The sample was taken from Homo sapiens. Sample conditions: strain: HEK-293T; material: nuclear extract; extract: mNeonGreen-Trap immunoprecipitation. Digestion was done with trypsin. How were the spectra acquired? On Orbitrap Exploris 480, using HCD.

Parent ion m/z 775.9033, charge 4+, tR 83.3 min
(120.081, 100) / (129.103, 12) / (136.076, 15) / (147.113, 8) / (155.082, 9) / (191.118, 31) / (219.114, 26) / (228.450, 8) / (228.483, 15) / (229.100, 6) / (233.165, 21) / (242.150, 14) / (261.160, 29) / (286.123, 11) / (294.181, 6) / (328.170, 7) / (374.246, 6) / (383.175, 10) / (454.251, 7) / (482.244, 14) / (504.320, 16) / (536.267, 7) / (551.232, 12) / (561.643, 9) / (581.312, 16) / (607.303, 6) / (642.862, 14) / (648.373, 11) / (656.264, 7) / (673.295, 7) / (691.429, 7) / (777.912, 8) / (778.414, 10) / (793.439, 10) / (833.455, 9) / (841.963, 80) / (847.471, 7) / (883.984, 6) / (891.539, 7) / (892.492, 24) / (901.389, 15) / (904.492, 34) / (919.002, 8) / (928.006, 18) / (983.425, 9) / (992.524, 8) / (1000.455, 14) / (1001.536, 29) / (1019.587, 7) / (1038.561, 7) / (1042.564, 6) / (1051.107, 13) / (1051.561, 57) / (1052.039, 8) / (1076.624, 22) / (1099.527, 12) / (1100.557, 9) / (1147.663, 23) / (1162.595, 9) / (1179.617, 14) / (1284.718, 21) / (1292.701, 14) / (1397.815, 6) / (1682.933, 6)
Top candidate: AFADNPGPMVVFATPGMLHAGQSLQIFRK
Match confidence: 0.99
Competing matches: none
Mods: none | Molecular formula: C141H218N38O37S2 | Mass error: +1.8 ppm | Explained intensity: 71% | Protein: Integrator complex subunit 11 (INTS11, Q5TA45) | Protein positions: 311-339 | Organism: Homo sapiens | Precursor neutral mass: 3099.584 Da | Order taken from the database: A1-F2, A3-G7, P8-M9, G16-M17, S23-L24, Q25-R28
Assigned peaks: 120.081 = imm(F), 841.963 = y15++, 191.118 = a2, 261.160 = internal IF, 1001.536 = y18++, 219.114 = b2, 892.492 = y16++, 1147.663 = y10, 1076.624 = y9, 1284.718 = y11, 233.165 = internal IF-CO, 928.006 = y17++, 581.312 = internal PGPMVV, 901.389 = b9, 1000.455 = b10, 642.862 = y11++, 482.244 = internal PGPMV, 242.150 = internal LQ, 1099.527 = b11, 129.103 = y1-H2O, 286.123 = internal GPM, 383.175 = internal PGPM, 793.439 = y14++, 155.082 = internal PG, 561.643 = y15+++, 983.425 = b10-NH3, 833.455 = y15-NH3++, 147.113 = y1, 919.002 = y17-H2O++, 992.524 = y18-H2O++, 691.429 = y5, 536.267 = internal PGMLH, 1019.587 = y8, 891.539 = y7, 673.295 = b7, 656.264 = b7-NH3, 328.170 = internal PMV, 1682.933 = y15, 883.984 = y16-NH3++, 229.100 = internal PM, 607.303 = internal PGMLHA, 1397.815 = y12, 1042.564 = y19-NH3++